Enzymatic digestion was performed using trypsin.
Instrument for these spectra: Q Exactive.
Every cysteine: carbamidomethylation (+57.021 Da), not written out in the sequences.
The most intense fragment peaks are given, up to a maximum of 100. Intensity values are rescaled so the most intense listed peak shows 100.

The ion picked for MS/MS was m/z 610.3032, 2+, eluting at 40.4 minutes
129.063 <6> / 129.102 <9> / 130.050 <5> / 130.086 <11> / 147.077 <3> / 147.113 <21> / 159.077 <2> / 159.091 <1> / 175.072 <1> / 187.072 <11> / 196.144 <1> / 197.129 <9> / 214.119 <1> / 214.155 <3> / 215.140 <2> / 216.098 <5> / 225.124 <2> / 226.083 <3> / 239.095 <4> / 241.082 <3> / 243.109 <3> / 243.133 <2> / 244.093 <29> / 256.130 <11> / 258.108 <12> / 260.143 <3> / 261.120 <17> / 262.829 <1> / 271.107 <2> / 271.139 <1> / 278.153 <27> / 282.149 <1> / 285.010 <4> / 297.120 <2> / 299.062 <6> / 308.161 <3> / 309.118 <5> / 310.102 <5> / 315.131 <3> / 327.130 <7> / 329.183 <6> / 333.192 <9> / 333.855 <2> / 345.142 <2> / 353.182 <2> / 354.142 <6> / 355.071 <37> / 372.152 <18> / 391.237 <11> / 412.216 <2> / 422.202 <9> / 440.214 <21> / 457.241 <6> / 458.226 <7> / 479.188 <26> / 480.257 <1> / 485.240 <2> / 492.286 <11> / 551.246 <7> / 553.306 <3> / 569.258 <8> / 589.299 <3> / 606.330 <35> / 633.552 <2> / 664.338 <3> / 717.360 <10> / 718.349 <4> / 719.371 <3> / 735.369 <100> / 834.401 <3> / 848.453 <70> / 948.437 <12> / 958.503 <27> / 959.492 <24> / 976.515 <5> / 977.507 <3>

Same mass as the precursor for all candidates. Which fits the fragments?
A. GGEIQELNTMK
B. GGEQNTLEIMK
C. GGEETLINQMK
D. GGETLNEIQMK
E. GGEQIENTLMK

Best fit: E
Matching b and y ions: 7 for A, 7 for B, 4 for C, 6 for D and 11 for E.

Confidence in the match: almost certain
Peak assignments:
y1-H2O 129.102
y1-NH3 130.086
y1 147.113
internal GE-CO 159.077
internal GE 187.072
internal TL-H2O 197.129
internal TL 215.140
a3 216.098
internal IE-H2O 225.124
b3-H2O 226.083
internal IE 243.133
b3 244.093
internal EQ 258.108
y2-H2O 260.143
y2 278.153
internal GEQ-H2O 297.120
internal GEQ 315.131
internal ENT-H2O 327.130
internal NTL 329.183
internal ENT 345.142
b4-H2O 354.142
b4 372.152
y3 391.237
a5 457.241
internal IENT 458.226
b5 485.240
y4 492.286
y5-NH3 589.299
y5 606.330
y6-H2O 717.360
y6-NH3 718.349
y6 735.369
y7 848.453
y8-H2O 958.503
y8-NH3 959.492
y8 976.515